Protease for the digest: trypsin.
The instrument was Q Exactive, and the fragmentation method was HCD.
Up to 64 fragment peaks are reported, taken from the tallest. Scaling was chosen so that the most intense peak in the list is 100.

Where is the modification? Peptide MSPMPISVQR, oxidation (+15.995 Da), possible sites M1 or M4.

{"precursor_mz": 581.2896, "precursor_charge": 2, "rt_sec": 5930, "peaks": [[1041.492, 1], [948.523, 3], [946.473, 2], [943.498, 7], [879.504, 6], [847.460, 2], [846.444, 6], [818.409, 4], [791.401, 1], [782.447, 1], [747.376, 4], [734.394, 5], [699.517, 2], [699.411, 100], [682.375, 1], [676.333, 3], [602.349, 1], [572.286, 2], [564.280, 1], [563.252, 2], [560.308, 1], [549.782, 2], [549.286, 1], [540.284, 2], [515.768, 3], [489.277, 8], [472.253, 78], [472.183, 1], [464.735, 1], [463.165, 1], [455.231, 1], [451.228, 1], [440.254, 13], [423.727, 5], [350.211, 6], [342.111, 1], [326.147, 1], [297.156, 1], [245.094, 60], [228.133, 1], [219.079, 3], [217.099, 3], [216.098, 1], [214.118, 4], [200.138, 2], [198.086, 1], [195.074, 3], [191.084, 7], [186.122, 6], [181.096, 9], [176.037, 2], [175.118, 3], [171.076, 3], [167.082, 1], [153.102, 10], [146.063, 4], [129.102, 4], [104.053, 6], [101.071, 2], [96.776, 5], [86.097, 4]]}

y7++ at 423.727, y7 at 846.444 and y8 at 943.498 can be matched with the modification on M4, but not with it on M1. Localized to M4: MSPM[+15.9949]PISVQR.

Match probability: 0.99
Peaks accounted for: 86.10: imm. L/I | 101.07: imm. Q | 104.05: imm. M | 175.12: y1 | 191.08: a2 | 200.14: int(VQ-CO) | 217.10: int(PM[+15.9949]-CO) | 219.08: b2 | 228.13: int(VQ) | 245.09: int(PM[+15.9949]) | 350.21: y6++ | 423.73: y7++ | 440.25: y8-CH4SO++ | 455.23: int(PM[+15.9949]PI) | 463.17: b4 | 472.25: y8++ | 489.28: y4 | 515.77: y9++ | 549.29: prec-CH4SO++ | 572.29: prec-H2O++ | 699.41: y6 | 782.45: y7-CH4SO | 846.44: y7 | 879.50: y8-CH4SO | 943.50: y8